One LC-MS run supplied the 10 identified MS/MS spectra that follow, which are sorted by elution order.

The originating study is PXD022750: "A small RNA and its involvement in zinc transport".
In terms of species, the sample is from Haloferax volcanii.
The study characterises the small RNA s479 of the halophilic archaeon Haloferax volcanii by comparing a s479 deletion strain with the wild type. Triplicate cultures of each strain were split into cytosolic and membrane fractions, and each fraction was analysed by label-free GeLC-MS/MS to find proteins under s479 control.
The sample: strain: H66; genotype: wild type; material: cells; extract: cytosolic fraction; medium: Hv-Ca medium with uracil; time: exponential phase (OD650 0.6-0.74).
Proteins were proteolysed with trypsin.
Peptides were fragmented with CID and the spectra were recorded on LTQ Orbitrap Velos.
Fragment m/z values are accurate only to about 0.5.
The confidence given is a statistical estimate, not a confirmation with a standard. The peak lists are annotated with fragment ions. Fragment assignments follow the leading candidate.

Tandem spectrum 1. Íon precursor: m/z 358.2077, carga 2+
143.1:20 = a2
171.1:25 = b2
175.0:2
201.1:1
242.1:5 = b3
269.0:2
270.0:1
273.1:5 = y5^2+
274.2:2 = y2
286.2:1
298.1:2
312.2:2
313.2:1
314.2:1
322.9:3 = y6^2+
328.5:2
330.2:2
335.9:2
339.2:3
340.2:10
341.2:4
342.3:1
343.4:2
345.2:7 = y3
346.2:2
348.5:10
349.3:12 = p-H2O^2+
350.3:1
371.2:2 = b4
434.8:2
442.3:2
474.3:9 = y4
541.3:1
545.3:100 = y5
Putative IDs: {"AVAEAVR": "almost certain"}

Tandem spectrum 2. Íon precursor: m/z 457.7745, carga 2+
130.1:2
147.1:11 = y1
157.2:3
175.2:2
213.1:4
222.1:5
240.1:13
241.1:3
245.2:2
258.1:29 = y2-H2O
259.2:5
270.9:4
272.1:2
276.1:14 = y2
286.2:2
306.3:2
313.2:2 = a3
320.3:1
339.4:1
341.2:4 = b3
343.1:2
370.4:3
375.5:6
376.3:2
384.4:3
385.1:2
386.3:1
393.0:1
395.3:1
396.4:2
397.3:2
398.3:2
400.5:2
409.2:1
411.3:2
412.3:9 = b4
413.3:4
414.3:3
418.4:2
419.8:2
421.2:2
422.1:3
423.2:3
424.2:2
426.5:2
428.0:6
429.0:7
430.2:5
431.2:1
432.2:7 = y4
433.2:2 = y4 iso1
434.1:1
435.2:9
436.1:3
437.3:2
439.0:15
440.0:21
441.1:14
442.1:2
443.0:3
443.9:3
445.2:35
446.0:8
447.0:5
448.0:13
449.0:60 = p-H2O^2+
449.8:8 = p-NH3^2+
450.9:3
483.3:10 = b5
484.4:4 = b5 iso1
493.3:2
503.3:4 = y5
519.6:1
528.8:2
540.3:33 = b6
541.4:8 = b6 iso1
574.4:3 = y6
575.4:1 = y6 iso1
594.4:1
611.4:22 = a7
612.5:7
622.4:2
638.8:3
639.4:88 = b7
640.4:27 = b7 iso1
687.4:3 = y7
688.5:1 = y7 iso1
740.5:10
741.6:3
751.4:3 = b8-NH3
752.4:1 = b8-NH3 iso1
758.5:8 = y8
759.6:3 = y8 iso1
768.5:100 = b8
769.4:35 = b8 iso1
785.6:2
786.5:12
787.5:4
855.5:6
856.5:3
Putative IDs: {"RALAAGVEK": "almost certain"}

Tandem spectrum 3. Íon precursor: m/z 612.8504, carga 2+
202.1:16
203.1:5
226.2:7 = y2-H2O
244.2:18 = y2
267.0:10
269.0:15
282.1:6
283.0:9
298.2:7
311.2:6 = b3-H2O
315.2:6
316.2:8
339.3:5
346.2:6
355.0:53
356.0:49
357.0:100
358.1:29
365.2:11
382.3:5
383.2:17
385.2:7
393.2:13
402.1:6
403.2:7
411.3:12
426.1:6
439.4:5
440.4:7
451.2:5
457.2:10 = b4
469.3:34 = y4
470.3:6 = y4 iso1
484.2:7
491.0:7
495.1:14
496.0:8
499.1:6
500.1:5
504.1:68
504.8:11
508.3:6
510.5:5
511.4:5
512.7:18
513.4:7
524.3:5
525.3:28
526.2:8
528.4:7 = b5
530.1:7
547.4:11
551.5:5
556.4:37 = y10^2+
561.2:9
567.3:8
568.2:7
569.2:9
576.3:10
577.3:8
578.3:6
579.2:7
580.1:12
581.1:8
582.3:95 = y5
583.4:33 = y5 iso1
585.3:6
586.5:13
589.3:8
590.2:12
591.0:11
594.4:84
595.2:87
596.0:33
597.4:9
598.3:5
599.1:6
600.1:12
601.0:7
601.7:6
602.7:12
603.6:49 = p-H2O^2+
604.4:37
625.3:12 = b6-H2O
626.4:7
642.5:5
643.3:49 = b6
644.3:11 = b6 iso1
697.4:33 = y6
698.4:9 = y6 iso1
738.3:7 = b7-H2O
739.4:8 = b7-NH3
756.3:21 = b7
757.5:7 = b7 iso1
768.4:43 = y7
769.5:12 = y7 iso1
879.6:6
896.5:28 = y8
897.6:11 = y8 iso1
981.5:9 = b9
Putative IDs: {"LSQQADLPKPK": "almost certain"}

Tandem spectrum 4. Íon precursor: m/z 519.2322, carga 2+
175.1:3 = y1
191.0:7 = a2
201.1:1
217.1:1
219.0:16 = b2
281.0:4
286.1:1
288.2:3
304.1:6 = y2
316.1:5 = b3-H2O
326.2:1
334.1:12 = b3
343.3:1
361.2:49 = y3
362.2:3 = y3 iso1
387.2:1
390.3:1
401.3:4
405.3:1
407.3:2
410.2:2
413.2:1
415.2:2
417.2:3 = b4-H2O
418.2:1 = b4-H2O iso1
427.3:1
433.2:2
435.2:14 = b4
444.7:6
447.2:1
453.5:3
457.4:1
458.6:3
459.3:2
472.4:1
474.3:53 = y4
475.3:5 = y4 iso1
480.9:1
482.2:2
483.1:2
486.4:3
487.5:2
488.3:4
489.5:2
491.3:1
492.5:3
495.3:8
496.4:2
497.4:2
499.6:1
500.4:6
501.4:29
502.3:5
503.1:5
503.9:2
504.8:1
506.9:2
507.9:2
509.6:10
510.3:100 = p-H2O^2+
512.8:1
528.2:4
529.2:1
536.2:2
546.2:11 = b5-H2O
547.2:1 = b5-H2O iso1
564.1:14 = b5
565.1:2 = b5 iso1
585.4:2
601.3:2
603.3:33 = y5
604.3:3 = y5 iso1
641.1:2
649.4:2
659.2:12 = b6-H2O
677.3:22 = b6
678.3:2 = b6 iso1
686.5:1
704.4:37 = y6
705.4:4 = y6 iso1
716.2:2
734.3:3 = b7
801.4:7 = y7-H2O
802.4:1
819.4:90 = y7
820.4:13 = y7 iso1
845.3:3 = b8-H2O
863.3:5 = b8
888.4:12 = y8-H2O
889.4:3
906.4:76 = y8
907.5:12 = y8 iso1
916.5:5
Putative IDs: {"MSDTELGER": "almost certain"}

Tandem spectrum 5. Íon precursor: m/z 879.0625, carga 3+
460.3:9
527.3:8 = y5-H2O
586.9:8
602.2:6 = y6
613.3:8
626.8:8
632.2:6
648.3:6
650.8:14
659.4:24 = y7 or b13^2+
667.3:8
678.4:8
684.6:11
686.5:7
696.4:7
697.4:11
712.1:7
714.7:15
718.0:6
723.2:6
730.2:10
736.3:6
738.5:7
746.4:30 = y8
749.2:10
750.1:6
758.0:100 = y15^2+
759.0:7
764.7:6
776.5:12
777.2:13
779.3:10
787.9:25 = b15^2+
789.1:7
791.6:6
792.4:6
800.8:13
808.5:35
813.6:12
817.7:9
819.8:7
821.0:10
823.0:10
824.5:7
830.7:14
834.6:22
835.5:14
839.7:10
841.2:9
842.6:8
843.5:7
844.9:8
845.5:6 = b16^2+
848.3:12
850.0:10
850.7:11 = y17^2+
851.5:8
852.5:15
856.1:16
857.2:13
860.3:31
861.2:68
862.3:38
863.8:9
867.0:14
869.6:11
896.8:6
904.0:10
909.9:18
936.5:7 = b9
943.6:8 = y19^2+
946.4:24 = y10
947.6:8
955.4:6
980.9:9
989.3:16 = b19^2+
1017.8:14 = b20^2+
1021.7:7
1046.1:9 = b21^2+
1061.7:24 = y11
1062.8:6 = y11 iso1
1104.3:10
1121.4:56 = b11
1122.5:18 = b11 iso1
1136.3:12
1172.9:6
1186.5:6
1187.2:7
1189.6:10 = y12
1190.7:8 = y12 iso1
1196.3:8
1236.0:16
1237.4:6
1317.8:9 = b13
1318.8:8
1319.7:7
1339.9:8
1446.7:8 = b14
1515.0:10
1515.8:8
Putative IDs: {"IHDPDGDADGQPVEQDAESGGPTTVK": "highly likely"}

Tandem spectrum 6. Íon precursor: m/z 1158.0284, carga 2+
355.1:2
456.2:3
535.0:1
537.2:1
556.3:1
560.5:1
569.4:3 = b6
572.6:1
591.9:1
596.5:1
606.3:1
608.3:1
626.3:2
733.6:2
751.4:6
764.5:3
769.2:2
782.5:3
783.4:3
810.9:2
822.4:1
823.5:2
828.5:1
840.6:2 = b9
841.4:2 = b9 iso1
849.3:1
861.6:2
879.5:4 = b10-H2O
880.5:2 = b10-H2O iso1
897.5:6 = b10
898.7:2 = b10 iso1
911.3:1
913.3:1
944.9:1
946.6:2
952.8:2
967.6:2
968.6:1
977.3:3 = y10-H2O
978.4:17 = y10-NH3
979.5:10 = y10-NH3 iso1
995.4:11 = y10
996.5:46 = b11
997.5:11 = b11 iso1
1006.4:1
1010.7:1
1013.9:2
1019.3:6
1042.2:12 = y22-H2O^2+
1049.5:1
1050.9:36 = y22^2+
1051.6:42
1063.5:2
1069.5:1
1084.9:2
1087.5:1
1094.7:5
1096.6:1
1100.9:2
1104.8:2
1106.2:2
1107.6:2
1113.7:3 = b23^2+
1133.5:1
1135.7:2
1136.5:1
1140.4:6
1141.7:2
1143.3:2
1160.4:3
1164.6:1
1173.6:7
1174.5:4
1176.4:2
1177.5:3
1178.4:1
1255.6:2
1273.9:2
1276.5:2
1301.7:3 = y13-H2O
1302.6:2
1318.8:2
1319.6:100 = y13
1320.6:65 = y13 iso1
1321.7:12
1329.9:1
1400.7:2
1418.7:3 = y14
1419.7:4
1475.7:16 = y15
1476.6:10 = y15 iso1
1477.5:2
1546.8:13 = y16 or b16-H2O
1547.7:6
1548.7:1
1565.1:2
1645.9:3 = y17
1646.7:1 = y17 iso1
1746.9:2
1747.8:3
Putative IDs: {"DVPAGETVAGVPARPM(ox)SGDETDGA": "almost certain"}

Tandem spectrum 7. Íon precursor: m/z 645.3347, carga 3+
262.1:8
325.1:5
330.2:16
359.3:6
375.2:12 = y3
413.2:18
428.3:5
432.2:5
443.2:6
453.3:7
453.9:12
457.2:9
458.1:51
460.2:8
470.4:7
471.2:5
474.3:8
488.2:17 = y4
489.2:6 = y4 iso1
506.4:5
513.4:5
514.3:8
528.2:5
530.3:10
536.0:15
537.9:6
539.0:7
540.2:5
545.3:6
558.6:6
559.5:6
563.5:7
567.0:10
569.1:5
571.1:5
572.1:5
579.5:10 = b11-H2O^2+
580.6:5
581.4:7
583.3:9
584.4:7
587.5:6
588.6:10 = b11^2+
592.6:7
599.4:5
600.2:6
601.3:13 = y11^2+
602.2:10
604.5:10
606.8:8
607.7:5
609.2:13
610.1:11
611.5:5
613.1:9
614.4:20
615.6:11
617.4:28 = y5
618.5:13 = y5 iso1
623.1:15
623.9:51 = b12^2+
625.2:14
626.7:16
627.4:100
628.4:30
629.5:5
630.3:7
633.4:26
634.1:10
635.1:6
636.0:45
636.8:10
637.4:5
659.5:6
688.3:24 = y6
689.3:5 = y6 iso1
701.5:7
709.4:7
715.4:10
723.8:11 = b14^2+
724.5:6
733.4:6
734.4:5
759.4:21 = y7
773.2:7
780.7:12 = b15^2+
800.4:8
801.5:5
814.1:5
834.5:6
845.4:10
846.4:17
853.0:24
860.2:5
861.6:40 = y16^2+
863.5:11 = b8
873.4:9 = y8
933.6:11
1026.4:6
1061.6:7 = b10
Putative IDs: {"VLAALHEEPTNAAELAER": "almost certain"}

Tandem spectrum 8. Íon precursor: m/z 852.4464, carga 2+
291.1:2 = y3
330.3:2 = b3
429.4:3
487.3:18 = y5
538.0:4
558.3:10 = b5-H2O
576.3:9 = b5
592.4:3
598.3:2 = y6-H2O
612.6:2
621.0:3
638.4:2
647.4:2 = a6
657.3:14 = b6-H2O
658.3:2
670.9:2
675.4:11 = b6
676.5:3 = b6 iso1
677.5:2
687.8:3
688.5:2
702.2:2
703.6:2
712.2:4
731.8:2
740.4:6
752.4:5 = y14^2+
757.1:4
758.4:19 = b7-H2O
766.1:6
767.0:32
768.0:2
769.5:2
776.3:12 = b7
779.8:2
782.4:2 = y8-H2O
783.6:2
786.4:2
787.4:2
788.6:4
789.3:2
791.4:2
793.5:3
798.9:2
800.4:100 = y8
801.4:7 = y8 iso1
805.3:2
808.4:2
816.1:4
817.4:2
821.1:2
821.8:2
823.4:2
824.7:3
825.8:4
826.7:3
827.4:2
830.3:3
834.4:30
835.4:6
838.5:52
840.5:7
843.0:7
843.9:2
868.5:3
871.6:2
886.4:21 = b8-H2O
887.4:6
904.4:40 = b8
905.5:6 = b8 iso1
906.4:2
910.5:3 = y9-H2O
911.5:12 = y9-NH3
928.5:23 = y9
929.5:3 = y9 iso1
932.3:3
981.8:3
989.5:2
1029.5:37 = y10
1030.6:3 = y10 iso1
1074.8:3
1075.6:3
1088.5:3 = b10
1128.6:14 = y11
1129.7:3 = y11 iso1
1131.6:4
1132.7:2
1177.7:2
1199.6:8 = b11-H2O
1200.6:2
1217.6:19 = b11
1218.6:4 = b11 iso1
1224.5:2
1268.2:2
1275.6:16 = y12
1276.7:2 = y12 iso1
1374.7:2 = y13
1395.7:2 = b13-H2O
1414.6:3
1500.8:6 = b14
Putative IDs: {"TVEVFVTQPSEPVSGK": "almost certain"}

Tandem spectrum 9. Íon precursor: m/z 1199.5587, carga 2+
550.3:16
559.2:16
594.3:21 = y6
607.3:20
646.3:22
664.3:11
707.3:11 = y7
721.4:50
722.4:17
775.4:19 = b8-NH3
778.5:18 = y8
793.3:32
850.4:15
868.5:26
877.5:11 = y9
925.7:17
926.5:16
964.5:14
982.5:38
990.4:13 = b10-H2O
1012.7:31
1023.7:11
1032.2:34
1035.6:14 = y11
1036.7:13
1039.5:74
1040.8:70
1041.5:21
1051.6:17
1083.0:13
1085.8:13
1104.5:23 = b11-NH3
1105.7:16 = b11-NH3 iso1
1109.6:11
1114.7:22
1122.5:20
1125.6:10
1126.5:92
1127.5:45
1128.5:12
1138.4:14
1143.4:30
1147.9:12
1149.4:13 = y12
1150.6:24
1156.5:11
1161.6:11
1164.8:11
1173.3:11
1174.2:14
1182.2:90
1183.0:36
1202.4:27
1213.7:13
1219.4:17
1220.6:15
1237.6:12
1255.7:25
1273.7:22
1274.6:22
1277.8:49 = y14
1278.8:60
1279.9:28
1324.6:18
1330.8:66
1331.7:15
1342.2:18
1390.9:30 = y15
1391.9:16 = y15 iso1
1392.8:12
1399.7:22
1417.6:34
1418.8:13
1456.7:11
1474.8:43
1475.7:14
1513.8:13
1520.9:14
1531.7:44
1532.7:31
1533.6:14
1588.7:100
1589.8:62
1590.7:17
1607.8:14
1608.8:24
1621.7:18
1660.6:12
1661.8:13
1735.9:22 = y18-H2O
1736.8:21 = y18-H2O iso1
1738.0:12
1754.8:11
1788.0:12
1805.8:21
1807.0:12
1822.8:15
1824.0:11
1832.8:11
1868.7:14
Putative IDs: {"AADGSENFSEIGANSAVAISM(ox)AAAK": "highly likely"}

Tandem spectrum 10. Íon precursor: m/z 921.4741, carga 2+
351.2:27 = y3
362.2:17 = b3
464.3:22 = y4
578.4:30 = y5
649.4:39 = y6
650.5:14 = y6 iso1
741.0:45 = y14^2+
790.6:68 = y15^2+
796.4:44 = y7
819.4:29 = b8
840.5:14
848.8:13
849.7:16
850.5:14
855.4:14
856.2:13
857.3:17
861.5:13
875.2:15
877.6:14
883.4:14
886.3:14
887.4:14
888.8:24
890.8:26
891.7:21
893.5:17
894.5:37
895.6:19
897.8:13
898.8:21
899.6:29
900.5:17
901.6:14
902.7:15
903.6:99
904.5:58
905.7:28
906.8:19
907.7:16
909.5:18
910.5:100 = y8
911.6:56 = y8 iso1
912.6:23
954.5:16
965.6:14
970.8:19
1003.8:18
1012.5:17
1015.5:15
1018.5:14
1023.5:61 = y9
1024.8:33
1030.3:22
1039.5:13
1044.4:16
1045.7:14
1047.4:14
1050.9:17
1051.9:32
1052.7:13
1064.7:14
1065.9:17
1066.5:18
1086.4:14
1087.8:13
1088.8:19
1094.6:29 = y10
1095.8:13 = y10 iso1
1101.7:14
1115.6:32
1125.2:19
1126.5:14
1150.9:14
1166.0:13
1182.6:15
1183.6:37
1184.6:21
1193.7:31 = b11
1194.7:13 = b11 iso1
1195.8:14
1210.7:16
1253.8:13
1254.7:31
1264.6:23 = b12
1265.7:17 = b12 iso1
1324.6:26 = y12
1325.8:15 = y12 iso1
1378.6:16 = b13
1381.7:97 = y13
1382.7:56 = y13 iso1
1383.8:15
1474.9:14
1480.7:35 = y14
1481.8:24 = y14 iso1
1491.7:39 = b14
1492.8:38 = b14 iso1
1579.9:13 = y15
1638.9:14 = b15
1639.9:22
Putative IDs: {"VYVVGDDALNFANIFGK": "almost certain"}